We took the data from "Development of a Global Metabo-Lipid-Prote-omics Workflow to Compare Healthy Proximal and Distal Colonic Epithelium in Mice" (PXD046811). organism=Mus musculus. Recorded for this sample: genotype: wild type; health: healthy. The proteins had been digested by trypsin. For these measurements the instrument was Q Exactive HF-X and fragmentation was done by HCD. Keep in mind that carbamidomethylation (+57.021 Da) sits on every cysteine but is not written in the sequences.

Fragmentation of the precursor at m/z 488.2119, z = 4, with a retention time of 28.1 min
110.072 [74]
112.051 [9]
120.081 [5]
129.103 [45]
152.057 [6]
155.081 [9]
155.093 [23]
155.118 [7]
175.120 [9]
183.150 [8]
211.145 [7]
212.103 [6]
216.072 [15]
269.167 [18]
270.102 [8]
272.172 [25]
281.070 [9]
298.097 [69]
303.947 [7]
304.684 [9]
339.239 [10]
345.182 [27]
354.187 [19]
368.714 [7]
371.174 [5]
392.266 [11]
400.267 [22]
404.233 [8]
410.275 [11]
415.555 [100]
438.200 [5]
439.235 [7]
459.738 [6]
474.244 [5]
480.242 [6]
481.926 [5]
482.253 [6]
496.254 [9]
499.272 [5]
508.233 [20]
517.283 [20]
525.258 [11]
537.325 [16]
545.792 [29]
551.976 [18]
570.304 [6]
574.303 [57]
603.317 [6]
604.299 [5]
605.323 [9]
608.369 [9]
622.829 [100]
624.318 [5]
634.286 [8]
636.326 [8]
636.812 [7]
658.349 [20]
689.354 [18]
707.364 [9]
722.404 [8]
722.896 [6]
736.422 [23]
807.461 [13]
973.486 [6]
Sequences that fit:
- HGEETEEERSYEGANGR (60%)
- another sequence or form (40%)
Measured neutral mass: 1948.818 Da
Peak assignments: y1 at 175.120, y5 at 474.244, y11++ at 634.286, H immonium at 110.072
Probably co-isolated: HCPLKAPGGPEAGAAHKPR (4+, m/z 488.51): y2 at 272.172, b2 at 298.097, y3 at 400.267, b4 at 508.233, y4 at 537.325, b5 at 636.326, b6 at 707.364, y7 at 736.422, y8 at 807.461